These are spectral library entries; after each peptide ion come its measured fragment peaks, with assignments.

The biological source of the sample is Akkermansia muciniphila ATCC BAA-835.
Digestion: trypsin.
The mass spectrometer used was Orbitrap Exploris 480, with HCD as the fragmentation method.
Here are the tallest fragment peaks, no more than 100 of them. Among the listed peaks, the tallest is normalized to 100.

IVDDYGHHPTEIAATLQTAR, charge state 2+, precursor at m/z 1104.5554
104.161  2
110.071  3 imm(H)
122.721  7
122.733  17
122.776  3
122.789  8
141.290  1
141.306  3
141.417  1
175.119  4 y1+
185.166  1 a2+
235.118  1 HP internal
246.157  1 y2+
258.099  1
275.125  3 HH internal
314.136  1
317.146  4
332.147  2 GHH internal
347.204  1 y3+
358.149  1 YGH internal
443.213  1 b4+
467.215  2
475.263  2 y4+
495.209  3 YGHH internal
578.285  1
588.204  1
588.345  2 y5+
610.238  2
663.304  2 b6+
687.273  2
689.395  3 y6+
695.875  3 y13-H2O++
698.308  1
704.882  8 y13++
725.267  1
760.432  4 y7+
772.364  17 a7+
773.404  9 y14++
784.400  2
800.358  30 b7+
801.915  7 y15++
824.329  1
831.468  7 y8+
852.330  1
874.448  2 y16-H2O++
875.958  1
883.453  24 y16++
892.409  1
909.421  20 a8+
919.400  3 b8-H2O+
931.965  1 y17-H2O++
937.416  48 b8+
940.966  13 y17++
944.552  5 y9+
989.487  1
998.478  6 y18++
1034.475  1 b9+
1040.025  1
1040.558  3
1048.018  2 y19++
1053.008  1
1073.585  3 y10+
1074.041  1
1082.547  3
1083.034  2
1086.555  10
1087.532  13
1095.067  1
1095.558  22 parent-H2O++
1096.047  24 parent-NH3++
1096.508  3
1097.562  1
1122.554  2
1174.646  4 y11+
1227.670  2
1253.680  2 y12-H2O+
1264.568  2 b11+
1271.398  1
1271.695  100 y12+
1377.654  3 b12+
1391.719  1 y13-NH3+
1408.754  28 y13+
1448.667  2
1484.765  2
1498.760  4
1519.720  1 b14+
1545.797  1
1602.827  2 y15+
Conf.: 0.99